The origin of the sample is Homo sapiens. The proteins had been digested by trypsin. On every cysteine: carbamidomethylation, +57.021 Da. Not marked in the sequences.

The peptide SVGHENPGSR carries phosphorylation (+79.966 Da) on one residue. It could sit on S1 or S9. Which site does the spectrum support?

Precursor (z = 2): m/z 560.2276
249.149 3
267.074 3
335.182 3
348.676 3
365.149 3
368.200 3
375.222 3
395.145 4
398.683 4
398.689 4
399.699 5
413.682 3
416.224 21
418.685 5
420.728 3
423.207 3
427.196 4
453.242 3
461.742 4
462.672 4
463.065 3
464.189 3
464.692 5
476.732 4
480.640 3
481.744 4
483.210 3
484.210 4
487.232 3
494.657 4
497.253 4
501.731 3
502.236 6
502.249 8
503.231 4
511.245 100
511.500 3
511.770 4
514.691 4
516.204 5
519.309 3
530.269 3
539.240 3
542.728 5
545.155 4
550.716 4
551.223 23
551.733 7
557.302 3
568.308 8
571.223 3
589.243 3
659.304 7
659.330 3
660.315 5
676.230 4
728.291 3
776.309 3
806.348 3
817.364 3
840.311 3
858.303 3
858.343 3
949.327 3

Ion evidence (y4 at 416.224, y9^2 at 476.732 and y6 at 659.304) fits S1, not S9. It is on S1, making the peptide S[Phospho]VGHENPGSR.

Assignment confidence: highly likely
Peak assignments: 267.07 -> b2, 398.69 -> y7^2, 416.22 -> y4, 418.69 -> y8-NH3^2, 427.20 -> y8^2, 476.73 -> y9^2, 511.25 -> p-H3PO4^2, 530.27 -> y5, 551.22 -> p-H2O^2, 659.30 -> y6, 840.31 -> b8-H2O, 858.30 -> b8